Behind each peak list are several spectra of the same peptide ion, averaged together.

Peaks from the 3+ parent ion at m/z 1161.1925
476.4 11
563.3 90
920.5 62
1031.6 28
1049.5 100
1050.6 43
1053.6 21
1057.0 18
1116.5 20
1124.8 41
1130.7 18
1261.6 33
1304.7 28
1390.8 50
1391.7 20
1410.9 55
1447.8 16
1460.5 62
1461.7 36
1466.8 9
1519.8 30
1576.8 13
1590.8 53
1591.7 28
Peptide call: VS(ph)VHEGSTTEQILDESVAEEIVEEEVSVDDK, probability 25% or VSVHEGS(ph)TTEQILDESVAEEIVEEEVSVDDK, probability 25% or VSVHEGSTT(ph)EQILDESVAEEIVEEEVSVDDK, probability 15% or VSVHEGST(ph)TEQILDESVAEEIVEEEVSVDDK, probability 15%
Same sequence; the site is what is uncertain.
Fragment matches (first sequence):
m/z 476.4: y4
m/z 563.3: y5
m/z 920.5: y8
m/z 1031.6: y9-H2O
m/z 1049.5: y9
m/z 1050.6: y9 isotope
m/z 1130.7: y10-H2O
m/z 1261.6: y11
m/z 1390.8: y12
m/z 1391.7: y12 isotope
m/z 1410.9: b25++
m/z 1460.5: b26++
m/z 1519.8: y13
m/z 1576.8: b14
m/z 1590.8: y14
m/z 1591.7: y14 isotope

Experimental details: Source organism: Plasmodium falciparum. The fragments were produced by CID. Expect fragment mass errors of up to 0.5 m/z.